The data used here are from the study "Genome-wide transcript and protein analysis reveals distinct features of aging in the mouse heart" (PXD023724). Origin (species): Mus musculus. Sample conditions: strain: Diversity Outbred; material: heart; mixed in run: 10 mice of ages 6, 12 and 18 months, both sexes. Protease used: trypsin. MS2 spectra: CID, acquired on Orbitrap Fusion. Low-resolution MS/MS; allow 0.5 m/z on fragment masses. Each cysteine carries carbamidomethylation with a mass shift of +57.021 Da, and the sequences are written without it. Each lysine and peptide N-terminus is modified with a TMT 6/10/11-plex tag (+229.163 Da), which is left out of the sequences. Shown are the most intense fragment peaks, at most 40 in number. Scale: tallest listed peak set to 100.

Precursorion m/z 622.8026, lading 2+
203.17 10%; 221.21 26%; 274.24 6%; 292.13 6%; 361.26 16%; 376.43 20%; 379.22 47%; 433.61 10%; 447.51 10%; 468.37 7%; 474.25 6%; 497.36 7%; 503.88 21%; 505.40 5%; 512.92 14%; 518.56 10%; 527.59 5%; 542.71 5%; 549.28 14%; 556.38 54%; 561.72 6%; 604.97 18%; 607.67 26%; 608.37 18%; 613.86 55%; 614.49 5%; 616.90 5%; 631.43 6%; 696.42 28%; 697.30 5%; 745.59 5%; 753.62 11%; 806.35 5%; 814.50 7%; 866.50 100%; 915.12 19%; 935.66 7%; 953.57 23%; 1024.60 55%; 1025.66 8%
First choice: DGFFGLSASD (0.99)
Calculated monoisotopic mass: 1243.5924 Da
Explained intensity: 57%
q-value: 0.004
Source protein: Laminin subunit beta-2 (Lamb2, Q61292)
Residues: 457-466
Specificity: one end was not made by the enzyme
Ion assignments: 203.17 -> y2-18; 221.21 -> y2; 274.24 -> y3-18; 292.13 -> y3; 361.26 -> y4-18; 379.22 -> y4; 474.25 -> y5-18; 549.28 -> y6 or b3; 613.86 -> precursor-18^2+; 696.42 -> b4 or y7; 866.50 -> b6; 935.66 -> b7-18; 953.57 -> b7; 1024.60 -> b8; 1025.66 -> b8 isotope